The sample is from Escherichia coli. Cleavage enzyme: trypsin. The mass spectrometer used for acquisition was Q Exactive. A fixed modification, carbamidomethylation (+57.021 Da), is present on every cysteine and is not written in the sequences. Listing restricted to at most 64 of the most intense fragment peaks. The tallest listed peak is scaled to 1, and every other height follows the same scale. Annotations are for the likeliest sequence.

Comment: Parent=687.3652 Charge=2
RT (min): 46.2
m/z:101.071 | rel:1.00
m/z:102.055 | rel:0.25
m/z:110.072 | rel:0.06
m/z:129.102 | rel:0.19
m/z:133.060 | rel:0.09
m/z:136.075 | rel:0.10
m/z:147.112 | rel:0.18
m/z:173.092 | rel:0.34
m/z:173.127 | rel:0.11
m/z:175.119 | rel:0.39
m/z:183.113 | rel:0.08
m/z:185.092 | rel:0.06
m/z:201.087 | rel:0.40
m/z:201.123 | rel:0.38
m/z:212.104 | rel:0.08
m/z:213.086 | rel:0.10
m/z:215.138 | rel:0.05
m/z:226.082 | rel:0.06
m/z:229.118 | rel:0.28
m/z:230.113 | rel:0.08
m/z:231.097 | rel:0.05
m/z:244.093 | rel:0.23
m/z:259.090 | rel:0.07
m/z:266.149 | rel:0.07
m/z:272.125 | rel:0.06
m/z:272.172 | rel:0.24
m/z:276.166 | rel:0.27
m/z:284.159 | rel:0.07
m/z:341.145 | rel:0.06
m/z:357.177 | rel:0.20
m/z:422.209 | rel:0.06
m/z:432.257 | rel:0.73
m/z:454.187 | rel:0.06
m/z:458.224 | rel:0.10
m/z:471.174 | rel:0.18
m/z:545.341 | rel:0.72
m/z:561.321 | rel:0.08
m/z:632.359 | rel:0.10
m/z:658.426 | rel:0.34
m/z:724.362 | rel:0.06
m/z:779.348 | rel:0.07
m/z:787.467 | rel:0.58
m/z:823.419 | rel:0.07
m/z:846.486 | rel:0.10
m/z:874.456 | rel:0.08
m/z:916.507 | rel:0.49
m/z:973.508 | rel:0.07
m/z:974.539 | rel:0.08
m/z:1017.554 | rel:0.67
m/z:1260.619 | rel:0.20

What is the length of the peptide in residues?
Number of residues: 12.

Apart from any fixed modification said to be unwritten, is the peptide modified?
Nope.

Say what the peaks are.
* 101.071 = immonium Q
* 102.055 = immonium E
* 175.119 = y1
* 201.123 = a2
* 212.104 = int. QT-H2O
* 213.086 = int. TE-H2O
* 229.118 = b2
* 230.113 = int. QT
* 231.097 = int. TE
* 244.093 = int. DQ
* 259.090 = int. EE
* 276.166 = y2
* 357.177 = b3
* 432.257 = y4
* 458.224 = b4
* 545.341 = y5
* 658.426 = y6
* 787.467 = y7
* 916.507 = y8
* 1017.554 = y9

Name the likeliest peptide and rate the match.
IDQTEEILGVTR
Conf.: 99%

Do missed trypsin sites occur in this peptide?
Missed cleavages: none.